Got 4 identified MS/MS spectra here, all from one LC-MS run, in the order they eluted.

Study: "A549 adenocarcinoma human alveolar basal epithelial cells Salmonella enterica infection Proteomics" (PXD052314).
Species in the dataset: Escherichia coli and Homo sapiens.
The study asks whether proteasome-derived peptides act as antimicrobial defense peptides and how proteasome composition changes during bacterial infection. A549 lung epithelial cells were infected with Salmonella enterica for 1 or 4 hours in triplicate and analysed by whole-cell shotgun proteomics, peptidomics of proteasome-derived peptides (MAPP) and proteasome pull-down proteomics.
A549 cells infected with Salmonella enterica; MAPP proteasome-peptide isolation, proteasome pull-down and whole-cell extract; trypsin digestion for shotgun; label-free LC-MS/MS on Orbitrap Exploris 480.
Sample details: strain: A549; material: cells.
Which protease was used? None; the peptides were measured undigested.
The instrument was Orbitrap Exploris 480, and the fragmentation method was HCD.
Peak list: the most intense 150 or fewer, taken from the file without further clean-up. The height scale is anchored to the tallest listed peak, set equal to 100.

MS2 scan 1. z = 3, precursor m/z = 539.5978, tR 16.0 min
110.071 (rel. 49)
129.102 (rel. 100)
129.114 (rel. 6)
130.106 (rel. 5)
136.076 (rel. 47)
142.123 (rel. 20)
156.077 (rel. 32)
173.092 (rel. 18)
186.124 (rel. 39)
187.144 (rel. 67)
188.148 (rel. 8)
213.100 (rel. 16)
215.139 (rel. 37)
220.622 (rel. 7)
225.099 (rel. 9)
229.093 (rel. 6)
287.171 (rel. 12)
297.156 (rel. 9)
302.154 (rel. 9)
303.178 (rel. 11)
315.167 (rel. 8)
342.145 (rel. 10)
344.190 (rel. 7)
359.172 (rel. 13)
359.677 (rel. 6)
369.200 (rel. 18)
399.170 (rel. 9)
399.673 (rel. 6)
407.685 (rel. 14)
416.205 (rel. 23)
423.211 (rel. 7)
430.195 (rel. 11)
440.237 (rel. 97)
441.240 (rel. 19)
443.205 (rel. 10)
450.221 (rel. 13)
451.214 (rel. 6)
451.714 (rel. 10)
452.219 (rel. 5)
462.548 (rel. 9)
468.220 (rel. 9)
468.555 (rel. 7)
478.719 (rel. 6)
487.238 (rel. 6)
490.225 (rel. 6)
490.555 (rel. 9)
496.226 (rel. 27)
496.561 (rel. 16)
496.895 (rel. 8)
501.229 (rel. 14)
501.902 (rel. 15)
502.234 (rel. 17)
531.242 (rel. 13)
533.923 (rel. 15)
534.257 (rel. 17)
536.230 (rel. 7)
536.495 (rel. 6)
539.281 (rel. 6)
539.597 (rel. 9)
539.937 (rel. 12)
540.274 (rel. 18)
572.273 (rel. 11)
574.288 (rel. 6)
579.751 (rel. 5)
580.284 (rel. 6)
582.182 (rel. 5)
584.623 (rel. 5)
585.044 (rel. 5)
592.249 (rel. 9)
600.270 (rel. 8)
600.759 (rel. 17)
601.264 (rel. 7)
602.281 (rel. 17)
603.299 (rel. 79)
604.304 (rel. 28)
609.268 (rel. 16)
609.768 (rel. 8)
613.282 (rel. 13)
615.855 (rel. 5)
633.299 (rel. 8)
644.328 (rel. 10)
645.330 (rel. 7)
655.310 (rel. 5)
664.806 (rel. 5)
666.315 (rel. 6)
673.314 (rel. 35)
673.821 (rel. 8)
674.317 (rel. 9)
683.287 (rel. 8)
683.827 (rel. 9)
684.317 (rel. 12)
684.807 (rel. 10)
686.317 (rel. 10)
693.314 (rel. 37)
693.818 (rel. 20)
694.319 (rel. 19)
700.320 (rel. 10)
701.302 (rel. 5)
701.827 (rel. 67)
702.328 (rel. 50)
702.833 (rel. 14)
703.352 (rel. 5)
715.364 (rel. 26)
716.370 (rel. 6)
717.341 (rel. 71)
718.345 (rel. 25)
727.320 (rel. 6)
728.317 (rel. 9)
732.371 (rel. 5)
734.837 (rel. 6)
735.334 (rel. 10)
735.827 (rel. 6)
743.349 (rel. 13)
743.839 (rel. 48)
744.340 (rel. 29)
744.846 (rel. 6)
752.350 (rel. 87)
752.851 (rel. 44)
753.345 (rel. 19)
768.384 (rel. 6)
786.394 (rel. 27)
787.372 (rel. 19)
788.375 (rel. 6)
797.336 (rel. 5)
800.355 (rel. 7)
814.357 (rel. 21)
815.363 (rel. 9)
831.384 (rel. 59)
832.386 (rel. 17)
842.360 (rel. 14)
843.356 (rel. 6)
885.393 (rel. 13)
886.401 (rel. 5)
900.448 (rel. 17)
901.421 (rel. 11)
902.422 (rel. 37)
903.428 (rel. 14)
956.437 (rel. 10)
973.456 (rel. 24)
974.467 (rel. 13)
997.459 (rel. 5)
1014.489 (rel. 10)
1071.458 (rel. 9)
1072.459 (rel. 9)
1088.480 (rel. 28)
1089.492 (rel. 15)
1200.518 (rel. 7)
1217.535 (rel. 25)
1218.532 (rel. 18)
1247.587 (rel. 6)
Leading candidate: ITGKEDAANNYARGH [very strong]
Chemical formula: C67H105N23O24 | Precursor error: +0.8 ppm | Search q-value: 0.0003 | Order not shown by the fragments: none
Marked peaks: [(110.07, "imm. H"), (129.11, "imm. R"), (136.08, "imm. Y"), (156.08, "y1"), (186.12, "GK internal"), (187.14, "a2"), (188.15, "a2 M+1"), (213.10, "y2"), (215.14, "b2"), (220.62, "y4^2"), (229.09, "NN internal"), (287.17, "TGK internal"), (297.16, "GKE-18 internal"), (302.15, "y5^2"), (315.17, "GKE internal"), (359.17, "y6^2"), (359.68, "y6^2 M+1"), (369.20, "y3"), (407.69, "y7-17^2"), (423.21, "y4-17"), (430.20, "GKED internal"), (440.24, "y4"), (441.24, "y4 M+1"), (443.21, "y8-17^2"), (451.71, "y8^2"), (452.22, "y8^2 M+1"), (468.22, "y13^3"), (468.56, "y13^3 M+1"), (478.72, "y9-17^2"), (487.24, "y9^2"), (501.90, "y14^3"), (502.23, "y14^3 M+1"), (533.92, "precursor-17^3"), (534.26, "precursor-17^3 M+1"), (536.23, "y10-17^2"), (539.60, "precursor^3"), (539.94, "precursor^3 M+1"), (540.27, "precursor^3 M+2"), (600.27, "y11-18^2"), (600.76, "y11-17^2"), (601.26, "y11-17^2 M+1"), (603.30, "y5"), (604.30, "y5 M+1"), (609.27, "y11^2"), (609.77, "y11^2 M+1"), (644.33, "b6"), (645.33, "b6 M+1"), (664.81, "y12-17^2"), (673.31, "y12^2"), (673.82, "y12^2 M+1"), (674.32, "y12^2 M+2"), (693.31, "y13-17^2"), (693.82, "y13-17^2 M+1"), (694.32, "y13-17^2 M+2"), (700.32, "y6-17"), (701.83, "y13^2"), (702.33, "y13^2 M+1"), (702.83, "y13^2 M+2"), (715.36, "b7"), (716.37, "b7 M+1"), (717.34, "y6"), (718.35, "y6 M+1"), (743.35, "y14-18^2"), (743.84, "y14-17^2"), (744.34, "y14-17^2 M+1"), (744.85, "y14-17^2 M+2"), (752.35, "y14^2"), (752.85, "y14^2 M+1"), (753.35, "y14^2 M+2"), (768.38, "b8-18"), (786.39, "b8"), (814.36, "y7-17"), (815.36, "y7-17 M+1"), (831.38, "y7"), (832.39, "y7 M+1"), (885.39, "y8-17"), (886.40, "y8-17 M+1"), (900.45, "b9"), (902.42, "y8"), (903.43, "y8 M+1"), (956.44, "y9-17"), (973.46, "y9"), (974.47, "y9 M+1"), (997.46, "b10-17"), (1014.49, "b10"), (1071.46, "y10-17"), (1072.46, "y10-17 M+1"), (1088.48, "y10"), (1089.49, "y10 M+1"), (1200.52, "y11-17"), (1217.54, "y11"), (1218.53, "y11 M+1")]

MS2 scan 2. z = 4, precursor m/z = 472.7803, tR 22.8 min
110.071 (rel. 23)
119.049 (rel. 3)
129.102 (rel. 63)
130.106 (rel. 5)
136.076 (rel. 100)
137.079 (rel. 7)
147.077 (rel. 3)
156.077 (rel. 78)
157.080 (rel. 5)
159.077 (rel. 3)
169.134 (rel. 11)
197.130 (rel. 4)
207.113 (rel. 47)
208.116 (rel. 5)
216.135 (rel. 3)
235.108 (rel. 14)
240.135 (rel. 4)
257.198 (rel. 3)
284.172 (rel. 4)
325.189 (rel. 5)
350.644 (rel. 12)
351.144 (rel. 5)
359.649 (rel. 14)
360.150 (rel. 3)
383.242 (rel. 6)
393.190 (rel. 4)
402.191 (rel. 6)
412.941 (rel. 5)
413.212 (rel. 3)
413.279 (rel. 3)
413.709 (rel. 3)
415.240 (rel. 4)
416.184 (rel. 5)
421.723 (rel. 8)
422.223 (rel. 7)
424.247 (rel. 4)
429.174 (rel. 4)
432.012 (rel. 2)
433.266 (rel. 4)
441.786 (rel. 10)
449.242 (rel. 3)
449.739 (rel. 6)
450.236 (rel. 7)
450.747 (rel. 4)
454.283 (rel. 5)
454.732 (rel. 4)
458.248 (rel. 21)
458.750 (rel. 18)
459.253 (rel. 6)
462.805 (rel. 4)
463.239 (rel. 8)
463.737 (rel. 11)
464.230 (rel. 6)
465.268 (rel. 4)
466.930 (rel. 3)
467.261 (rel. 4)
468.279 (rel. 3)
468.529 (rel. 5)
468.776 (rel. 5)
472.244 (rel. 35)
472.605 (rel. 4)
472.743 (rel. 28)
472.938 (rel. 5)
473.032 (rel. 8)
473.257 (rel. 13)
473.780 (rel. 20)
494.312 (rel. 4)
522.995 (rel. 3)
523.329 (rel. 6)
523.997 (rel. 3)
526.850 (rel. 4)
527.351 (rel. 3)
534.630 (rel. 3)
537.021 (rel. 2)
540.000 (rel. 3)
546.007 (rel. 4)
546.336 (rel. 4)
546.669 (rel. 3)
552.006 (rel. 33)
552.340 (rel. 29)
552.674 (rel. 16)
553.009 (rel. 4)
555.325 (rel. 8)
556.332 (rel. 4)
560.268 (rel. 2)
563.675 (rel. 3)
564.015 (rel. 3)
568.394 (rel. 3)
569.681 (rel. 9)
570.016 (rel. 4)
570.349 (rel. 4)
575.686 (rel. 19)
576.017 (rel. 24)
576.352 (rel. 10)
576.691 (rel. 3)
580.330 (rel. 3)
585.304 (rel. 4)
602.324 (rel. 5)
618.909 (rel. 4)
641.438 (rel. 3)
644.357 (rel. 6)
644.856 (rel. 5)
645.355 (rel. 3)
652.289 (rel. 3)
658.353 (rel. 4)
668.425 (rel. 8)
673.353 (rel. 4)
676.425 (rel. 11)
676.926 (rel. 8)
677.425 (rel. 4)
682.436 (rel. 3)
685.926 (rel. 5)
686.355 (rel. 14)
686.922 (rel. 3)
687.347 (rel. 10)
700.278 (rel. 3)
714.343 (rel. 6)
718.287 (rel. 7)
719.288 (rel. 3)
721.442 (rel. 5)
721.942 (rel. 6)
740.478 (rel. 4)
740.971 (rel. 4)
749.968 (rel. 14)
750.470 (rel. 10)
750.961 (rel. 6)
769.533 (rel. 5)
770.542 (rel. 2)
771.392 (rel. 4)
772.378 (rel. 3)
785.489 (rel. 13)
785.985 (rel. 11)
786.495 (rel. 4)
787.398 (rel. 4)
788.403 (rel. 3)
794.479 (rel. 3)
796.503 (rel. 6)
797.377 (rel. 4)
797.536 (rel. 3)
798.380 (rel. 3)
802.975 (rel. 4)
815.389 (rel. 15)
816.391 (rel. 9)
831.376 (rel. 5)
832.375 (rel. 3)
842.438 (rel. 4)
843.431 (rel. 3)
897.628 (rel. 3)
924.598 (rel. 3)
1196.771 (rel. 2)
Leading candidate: YASSKDAIKKKLTGIKH [very strong]
Chemical formula: C85H146N24O24 | Precursor error: -1.1 ppm | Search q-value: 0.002 | Order not shown by the fragments: A7-I8, K11-L12, G14-I15
Marked peaks: [(110.07, "imm. H"), (136.08, "imm. Y"), (137.08, "imm. Y M+1"), (156.08, "y1"), (157.08, "y1 M+1"), (159.08, "AS internal"), (207.11, "a2"), (208.12, "a2 M+1"), (216.14, "SK internal"), (235.11, "b2"), (257.20, "KK internal"), (284.17, "y2"), (412.94, "y11^3"), (413.28, "y11^3 M+1"), (432.01, "y16^4"), (454.28, "y4"), (462.81, "y8^2"), (468.28, "precursor-18^4"), (468.53, "precursor-17^4"), (468.78, "precursor-17^4 M+1"), (523.00, "y14^3"), (526.85, "y9^2"), (527.35, "y9^2 M+1"), (552.01, "y15^3"), (552.34, "y15^3 M+1"), (552.67, "y15^3 M+2"), (553.01, "y15^3 M+3"), (555.33, "y5"), (556.33, "y5 M+1"), (575.69, "y16^3"), (576.02, "y16^3 M+1"), (576.35, "y16^3 M+2"), (576.69, "y16^3 M+3"), (618.91, "y11^2"), (652.29, "b6"), (676.43, "y12^2"), (676.93, "y12^2 M+1"), (677.43, "y12^2 M+2"), (740.48, "y13^2"), (796.50, "y7"), (802.98, "b15^2"), (924.60, "y8")]

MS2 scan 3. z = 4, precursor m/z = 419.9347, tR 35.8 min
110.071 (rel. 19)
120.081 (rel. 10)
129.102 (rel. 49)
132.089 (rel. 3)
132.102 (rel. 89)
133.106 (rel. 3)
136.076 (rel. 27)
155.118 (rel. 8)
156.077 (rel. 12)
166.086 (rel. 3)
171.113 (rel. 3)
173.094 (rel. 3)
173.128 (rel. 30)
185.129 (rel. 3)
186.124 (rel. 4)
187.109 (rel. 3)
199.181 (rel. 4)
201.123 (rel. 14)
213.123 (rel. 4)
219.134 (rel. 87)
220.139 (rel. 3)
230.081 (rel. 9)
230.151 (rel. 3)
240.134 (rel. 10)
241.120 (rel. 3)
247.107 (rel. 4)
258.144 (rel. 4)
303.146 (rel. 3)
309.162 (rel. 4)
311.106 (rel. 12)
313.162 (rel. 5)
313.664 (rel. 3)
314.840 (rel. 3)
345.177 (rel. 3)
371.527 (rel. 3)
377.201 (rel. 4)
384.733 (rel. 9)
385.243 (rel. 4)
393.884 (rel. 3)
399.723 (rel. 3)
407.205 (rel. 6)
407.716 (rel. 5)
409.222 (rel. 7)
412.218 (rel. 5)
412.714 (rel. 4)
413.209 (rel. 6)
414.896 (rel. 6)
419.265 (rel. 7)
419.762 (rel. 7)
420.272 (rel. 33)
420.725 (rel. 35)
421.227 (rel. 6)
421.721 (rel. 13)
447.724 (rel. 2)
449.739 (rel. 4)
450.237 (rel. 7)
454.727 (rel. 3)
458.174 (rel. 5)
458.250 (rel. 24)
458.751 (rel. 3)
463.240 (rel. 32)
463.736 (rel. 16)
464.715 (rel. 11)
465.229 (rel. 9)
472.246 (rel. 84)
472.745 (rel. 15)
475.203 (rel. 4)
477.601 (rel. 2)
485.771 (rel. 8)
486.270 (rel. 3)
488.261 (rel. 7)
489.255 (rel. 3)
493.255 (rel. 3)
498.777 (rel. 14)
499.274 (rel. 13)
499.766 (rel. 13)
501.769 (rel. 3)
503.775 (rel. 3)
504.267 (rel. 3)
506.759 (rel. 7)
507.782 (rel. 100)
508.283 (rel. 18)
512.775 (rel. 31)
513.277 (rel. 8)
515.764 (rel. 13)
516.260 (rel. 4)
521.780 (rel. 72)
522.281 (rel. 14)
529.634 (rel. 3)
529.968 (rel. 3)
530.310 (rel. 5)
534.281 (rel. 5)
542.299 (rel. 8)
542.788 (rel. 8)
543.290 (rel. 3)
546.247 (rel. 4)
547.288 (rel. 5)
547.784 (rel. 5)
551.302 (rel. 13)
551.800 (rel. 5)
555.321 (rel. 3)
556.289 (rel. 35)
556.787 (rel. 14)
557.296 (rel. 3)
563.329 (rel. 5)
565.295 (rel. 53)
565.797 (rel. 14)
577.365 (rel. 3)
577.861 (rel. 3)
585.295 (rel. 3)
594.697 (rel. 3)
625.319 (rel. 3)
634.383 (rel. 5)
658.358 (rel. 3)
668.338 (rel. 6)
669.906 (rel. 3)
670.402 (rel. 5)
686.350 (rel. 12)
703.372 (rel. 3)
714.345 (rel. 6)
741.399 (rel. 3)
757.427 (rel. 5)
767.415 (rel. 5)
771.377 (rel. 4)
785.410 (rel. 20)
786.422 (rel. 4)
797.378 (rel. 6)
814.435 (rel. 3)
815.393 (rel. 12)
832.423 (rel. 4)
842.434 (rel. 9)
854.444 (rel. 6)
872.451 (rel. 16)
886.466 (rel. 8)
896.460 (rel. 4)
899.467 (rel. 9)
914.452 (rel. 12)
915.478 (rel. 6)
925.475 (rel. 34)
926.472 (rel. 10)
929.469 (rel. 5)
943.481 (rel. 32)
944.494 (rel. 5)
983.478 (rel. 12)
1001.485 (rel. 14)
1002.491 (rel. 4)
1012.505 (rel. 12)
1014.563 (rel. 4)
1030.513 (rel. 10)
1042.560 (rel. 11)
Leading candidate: YM(ox)FQYDSTHGKFH [strong]
Chemical formula: C77H101N19O22S | Precursor error: +0.5 ppm | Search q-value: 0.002 | Order not shown by the fragments: Y1-M2, S7-T8, G10-K11
Marked peaks: [(110.07, "imm. H"), (120.08, "imm. F"), (136.08, "imm. Y"), (156.08, "y1"), (247.11, "b2-64"), (303.15, "y2"), (311.11, "b2"), (313.16, "y5^2"), (313.66, "y5^2 M+1"), (407.21, "y7^2"), (458.17, "b3"), (464.72, "y8^2"), (488.26, "y4"), (546.25, "y9^2"), (625.32, "y5")]

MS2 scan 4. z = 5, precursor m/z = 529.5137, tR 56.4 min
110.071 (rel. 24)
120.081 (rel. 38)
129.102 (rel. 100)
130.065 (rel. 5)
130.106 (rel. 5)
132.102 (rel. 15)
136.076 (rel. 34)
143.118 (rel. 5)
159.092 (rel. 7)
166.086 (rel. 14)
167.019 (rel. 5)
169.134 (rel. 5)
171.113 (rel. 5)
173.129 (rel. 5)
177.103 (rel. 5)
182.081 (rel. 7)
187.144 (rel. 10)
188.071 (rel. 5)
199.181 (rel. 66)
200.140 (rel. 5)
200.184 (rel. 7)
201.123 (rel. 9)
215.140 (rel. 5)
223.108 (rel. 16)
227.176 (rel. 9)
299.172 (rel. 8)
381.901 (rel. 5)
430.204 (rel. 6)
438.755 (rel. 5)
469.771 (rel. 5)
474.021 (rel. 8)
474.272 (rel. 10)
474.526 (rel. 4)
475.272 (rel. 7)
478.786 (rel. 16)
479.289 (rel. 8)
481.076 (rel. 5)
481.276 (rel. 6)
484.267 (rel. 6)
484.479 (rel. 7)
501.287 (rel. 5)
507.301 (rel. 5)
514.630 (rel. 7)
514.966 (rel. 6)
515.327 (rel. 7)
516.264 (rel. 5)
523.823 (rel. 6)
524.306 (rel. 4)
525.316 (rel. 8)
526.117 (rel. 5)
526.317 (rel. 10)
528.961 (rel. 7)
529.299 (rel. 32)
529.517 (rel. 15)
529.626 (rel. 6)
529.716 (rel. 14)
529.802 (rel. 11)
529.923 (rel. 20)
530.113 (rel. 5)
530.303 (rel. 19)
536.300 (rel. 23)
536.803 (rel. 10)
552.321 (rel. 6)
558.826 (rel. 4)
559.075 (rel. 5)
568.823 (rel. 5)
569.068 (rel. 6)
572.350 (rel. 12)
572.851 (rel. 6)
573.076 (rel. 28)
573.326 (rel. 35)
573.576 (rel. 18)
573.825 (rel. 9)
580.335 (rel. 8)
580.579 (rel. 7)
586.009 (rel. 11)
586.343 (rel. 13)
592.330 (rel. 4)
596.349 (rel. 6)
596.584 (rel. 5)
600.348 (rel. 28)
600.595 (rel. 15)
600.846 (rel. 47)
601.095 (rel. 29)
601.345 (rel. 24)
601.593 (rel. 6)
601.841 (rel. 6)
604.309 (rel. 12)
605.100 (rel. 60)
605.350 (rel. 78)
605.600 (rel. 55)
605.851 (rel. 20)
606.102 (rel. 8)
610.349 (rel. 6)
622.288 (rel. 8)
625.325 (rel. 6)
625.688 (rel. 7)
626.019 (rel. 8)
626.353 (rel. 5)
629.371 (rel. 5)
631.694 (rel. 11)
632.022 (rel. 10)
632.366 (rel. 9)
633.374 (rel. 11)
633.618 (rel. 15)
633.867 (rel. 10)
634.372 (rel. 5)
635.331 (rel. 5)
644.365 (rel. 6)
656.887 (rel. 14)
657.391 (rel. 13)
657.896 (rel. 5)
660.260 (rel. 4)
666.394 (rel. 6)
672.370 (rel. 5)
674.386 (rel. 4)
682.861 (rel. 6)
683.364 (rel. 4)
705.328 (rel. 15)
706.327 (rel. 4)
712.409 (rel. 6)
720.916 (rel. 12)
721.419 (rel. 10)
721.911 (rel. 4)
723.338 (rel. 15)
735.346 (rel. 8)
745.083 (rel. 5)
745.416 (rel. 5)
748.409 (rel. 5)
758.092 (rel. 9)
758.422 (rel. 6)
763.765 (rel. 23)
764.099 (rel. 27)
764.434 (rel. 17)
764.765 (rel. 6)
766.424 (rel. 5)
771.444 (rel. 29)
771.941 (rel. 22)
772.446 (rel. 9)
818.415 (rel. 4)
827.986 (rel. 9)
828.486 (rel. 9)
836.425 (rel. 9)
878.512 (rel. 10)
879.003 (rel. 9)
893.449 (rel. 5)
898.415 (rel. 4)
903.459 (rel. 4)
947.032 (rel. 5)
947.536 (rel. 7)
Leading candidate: LIKGPNKHTLTQIKDAVRDGLRAV [very strong]
Chemical formula: C116H203N37O33 | Precursor error: -0.9 ppm | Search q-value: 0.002 | Order not shown by the fragments: G4-P5, A16-D19, G20-V24
Marked peaks: [(110.07, "imm. H"), (169.13, "b3-18^2"), (171.11, "y2-18"), (199.18, "a2"), (200.18, "a2 M+1"), (227.18, "b2"), (478.79, "y9^2"), (479.29, "y9^2 M+1"), (514.63, "y14^3"), (514.97, "y14^3 M+1"), (515.33, "y5"), (526.12, "precursor-17^5"), (526.32, "precursor-17^5 M+1"), (529.52, "precursor^5"), (529.72, "precursor^5 M+1"), (536.30, "y10^2"), (536.80, "y10^2 M+1"), (552.32, "y15^3"), (586.01, "y16^3"), (586.34, "y16^3 M+1"), (600.35, "y11^2"), (631.69, "y17^3"), (632.02, "y17^3 M+1"), (656.89, "y12^2"), (657.39, "y12^2 M+1"), (657.90, "y12^2 M+2"), (666.39, "b12^2"), (674.39, "y18^3"), (712.41, "y19^3"), (720.92, "y13^2"), (721.42, "y13^2 M+1"), (763.77, "y21^3"), (764.10, "y21^3 M+1"), (764.43, "y21^3 M+2"), (764.77, "y21^3 M+3"), (771.44, "y14^2"), (771.94, "y14^2 M+1"), (772.45, "y14^2 M+2"), (827.99, "y15^2"), (828.49, "y15^2 M+1"), (878.51, "y16^2"), (947.03, "y17^2"), (947.54, "y17^2 M+1")]